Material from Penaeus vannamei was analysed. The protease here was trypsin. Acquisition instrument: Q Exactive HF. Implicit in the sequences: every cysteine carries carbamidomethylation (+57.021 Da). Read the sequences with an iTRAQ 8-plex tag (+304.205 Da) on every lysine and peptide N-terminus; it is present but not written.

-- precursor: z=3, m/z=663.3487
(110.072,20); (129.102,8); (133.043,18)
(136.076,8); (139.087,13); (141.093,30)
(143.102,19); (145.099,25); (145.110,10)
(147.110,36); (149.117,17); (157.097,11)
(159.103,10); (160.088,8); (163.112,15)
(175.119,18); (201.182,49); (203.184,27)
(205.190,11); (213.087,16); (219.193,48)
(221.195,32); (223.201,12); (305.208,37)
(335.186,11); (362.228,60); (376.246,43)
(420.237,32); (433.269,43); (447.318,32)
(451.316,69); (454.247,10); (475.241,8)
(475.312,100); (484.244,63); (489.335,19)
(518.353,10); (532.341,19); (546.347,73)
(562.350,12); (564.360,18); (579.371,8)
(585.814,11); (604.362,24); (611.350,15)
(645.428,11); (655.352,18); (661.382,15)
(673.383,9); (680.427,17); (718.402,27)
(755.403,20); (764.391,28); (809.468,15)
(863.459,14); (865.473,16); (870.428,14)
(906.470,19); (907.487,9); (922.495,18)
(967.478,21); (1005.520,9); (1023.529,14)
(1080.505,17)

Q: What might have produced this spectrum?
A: ALN[+0.9840]CVCGVETQK (confidence 0.99)

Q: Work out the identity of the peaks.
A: 133.043 is C(cam) immonium | 376.246 is b1 | 451.316 is y1 | 489.335 is b2 | 562.350 is y2-NH3 | 579.371 is y2 | 604.362 is b3 | 680.427 is y3 | 764.391 is b4 | 809.468 is y4 | 863.459 is b5 | 1080.505 is b7

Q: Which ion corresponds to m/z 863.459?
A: mz=863.459; ion=b5; description=the first 5 residues (ALNCV), charge 1+

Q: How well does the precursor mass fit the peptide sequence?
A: By calculation the m/z is 663.3515, which means an error of -4.3 ppm.

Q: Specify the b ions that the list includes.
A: b1, b2, b3, b4, b5 and b7.